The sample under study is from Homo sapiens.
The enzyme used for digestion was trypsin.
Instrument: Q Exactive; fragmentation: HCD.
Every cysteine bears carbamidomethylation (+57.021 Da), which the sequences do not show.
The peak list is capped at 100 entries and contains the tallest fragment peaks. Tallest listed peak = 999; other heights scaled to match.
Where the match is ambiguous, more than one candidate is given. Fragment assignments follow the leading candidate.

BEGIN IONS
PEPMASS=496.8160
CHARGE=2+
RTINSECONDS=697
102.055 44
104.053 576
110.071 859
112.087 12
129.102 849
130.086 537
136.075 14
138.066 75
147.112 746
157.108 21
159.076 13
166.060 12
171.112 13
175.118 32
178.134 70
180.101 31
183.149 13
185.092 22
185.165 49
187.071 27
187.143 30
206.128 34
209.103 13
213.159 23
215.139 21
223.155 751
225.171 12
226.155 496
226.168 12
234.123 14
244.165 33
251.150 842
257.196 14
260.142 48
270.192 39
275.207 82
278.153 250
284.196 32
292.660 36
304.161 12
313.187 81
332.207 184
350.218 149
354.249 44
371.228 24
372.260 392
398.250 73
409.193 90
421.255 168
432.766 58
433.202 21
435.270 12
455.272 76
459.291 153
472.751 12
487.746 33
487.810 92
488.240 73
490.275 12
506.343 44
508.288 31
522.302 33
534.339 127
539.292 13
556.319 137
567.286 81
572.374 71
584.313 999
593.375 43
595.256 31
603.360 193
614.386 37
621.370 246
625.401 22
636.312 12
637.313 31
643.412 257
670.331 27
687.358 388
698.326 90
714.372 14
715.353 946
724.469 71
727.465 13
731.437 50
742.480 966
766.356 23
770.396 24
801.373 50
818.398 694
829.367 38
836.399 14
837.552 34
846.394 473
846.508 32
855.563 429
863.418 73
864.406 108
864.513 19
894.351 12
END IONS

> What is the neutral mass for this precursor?
First m/z − 1.00728, then × 2: 991.617 Da.

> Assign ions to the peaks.
147.112 = y1 +K | 275.207 = y2 +K | 372.260 = y3 +P | 459.291 = y4 +S | 572.374 = y5 +L | 643.412 = y6 +A | 742.480 = y7 +V | 855.563 = y8 +L | 251.150 = b2 +HL | 350.218 = b3 +V | 421.255 = b4 +A | 534.339 = b5 +L | 621.370 = b6 +S | 129.102 = y1-H2O | 130.086 = y1-NH3 | 257.196 = y2-H2O | 354.249 = y3-H2O | 625.401 = y6-H2O | 724.469 = y7-H2O | 837.552 = y8-H2O | 332.207 = b3-H2O | 603.360 = b6-H2O | 223.155 = a2 | 506.343 = a5 | 593.375 = a6 | 487.810 = p-H2O++ | 171.112 = internal VA | 185.092 = internal SP | 185.165 = internal LV-CO | 213.159 = internal LV | 226.155 = internal PK | 284.196 = internal LVA | 313.187 = internal SPK | 371.228 = internal VALS | 110.071 = immonium H

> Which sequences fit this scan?
HLVALSPKK
Estimated confidence: 0.99
Apparently also in the isolation window: RLQGEMMK [z=2] - 270.192 = b2 | 278.153 = y2 | 398.250 = b3 | 409.193 = y3 | 455.272 = b4 | 584.313 = b5 | 595.256 = y5 | 715.353 = b6 | 836.399 = y7 | 846.394 = b7